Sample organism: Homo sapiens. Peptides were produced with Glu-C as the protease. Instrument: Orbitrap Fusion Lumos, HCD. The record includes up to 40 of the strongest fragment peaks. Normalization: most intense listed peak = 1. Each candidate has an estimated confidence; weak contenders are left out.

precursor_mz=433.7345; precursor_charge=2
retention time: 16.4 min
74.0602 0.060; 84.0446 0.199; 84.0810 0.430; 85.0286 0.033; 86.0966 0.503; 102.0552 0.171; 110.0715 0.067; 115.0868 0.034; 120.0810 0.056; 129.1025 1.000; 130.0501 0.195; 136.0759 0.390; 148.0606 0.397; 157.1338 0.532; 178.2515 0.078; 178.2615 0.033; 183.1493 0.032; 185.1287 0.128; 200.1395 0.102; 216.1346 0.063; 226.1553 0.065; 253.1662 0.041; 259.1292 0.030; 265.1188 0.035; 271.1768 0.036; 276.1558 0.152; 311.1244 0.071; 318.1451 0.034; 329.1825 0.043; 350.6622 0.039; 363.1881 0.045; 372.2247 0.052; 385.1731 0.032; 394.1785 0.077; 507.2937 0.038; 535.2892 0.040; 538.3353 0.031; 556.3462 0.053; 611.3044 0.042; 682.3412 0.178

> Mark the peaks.
157.1338  a(2)
86.0966  imm L/I
84.0810  imm K-NH3
148.0606  y(1)
136.0759  imm Y
84.0446  imm E-H2O
130.0501  y(1)-H2O
682.3412  y(6)
102.0552  imm E
185.1287  b(2)
200.1395  int(AK)
311.1244  y(2)
74.0602  imm T
556.3462  b(6)
372.2247  int(AKAT)
611.3044  y(5)
271.1768  int(AKA)
265.1188  int(TY)
538.3353  b(6)-H2O

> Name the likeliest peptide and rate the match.
ALAKATYE (confidence 99%)